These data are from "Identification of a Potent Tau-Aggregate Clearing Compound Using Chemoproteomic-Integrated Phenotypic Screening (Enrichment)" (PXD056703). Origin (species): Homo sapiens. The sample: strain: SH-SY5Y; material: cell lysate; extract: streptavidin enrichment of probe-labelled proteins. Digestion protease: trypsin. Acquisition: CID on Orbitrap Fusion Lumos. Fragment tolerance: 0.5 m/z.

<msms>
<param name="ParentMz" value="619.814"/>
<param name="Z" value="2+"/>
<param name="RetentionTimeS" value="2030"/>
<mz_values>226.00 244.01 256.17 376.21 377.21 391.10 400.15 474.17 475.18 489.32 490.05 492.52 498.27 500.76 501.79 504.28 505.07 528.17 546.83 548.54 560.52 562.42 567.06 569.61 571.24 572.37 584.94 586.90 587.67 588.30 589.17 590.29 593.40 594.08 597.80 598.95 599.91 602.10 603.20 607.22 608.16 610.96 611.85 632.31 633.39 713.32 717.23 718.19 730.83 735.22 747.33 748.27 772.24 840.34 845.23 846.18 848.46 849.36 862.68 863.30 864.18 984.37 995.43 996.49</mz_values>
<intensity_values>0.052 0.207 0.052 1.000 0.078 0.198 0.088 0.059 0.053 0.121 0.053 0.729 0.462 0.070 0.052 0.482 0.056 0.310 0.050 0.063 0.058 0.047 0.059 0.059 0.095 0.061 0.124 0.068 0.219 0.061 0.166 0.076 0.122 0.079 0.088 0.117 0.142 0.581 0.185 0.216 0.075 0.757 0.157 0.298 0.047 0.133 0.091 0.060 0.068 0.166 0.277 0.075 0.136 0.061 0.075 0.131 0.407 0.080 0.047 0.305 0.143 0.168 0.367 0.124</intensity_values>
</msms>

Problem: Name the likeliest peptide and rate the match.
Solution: DQFTDQQK[+229.1629] [firm, 99%]

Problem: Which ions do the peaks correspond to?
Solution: y1 = 376.21, y2 = 504.28, y3 = 632.31, y4 = 747.33, y5 = 848.46, y6 = 995.43, y6^2 = 498.27, y7^2 = 562.42, b2 = 244.01, b3 = 391.10, b5 = 607.22, b6 = 735.22, b7 = 863.30, y6-H2O^2 = 489.32, b2-H2O = 226.00, b4-H2O = 474.17, b5-H2O = 589.17, b6-H2O = 717.23, b7-H2O = 845.23, b7-NH3 = 846.18, prec-H2O^2 = 610.96, y1 isotope = 377.21, b5 isotope = 608.16, y3 isotope = 633.39, y4 isotope = 748.27, y5 isotope = 849.36, b7 isotope = 864.18, y6 isotope = 996.49

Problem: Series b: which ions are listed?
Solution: b2, b3, b5, b6 and b7.